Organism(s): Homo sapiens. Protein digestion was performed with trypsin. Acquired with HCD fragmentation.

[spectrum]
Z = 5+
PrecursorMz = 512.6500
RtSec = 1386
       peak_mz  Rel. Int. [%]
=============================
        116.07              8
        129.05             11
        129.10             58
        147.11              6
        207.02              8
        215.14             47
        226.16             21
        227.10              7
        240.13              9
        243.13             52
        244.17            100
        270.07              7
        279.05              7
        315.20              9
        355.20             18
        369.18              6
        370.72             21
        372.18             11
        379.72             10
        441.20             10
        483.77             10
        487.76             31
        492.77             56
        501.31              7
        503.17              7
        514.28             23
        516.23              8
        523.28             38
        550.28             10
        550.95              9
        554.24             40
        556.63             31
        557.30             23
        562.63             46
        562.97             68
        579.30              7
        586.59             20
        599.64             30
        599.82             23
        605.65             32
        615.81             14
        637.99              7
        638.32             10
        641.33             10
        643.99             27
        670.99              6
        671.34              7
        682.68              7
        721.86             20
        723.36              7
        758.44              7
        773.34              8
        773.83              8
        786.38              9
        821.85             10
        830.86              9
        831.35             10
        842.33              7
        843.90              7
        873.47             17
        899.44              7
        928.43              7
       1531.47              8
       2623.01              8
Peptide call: IEESGNDEARVEGQATDEKKEPK [99%]
Modified residues: none; Molecular formula: C104H171N31O44; Intensity explained: 58%; Protein: SWI/SNF complex subunit SMARCC2 (SMARCC2, Q8TAQ2); Location: 751-773; Protein's organism: Homo sapiens; Neutral mass: 2558.214 Da; Residues whose order the peaks leave open: I1-E2, S4-G5, A9-Q14, K20-E21
Fragment ions: 244.17 y2; 562.97 y15+++ M+1; 129.10 y1-H2O; 243.13 b2; 215.14 a2; 562.63 y15+++; 523.28 y9++; 605.65 y16+++; 487.76 y8++; 643.99 y17+++; 514.28 y9-H2O++; 226.16 y2-H2O; 370.72 y6-H2O++; 355.20 y3-H2O; 873.47 y7; 372.18 b3; 379.72 y6++; 441.20 b4-H2O; 315.20 y5++; 516.23 b5; 758.44 y6; 501.31 y4; 227.10 internal-EP; 671.34 y12-H2O++; 147.11 y1